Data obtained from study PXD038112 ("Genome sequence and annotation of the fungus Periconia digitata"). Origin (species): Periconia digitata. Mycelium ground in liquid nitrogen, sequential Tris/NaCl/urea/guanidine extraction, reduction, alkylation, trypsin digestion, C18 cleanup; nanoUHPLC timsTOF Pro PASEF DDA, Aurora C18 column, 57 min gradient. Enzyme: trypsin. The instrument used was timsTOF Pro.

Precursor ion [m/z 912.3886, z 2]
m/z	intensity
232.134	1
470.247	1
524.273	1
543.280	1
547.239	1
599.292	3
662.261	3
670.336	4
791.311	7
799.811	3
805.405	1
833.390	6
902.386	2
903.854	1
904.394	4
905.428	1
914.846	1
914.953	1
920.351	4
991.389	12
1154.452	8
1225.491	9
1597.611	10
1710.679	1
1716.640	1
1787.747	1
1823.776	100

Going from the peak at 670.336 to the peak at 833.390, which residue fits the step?
The step is 163.054; tyrosine (Y) has residue mass 163.063 and matches it.

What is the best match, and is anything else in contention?
LLQDEAYAEEDEGEGR, 99%

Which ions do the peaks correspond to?
y2 232.134
y5 547.239
y6 662.261
y7 791.311
y8 920.351
y9 991.389
y10 1154.452
y11 1225.491
y14 1597.611
y15 1710.679
b5 599.292
b6 670.336
b7 833.390
a7 805.405
precursor 1823.776

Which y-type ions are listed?
y2, y5, y6, y7, y8, y9, y10, y11, y14 and y15.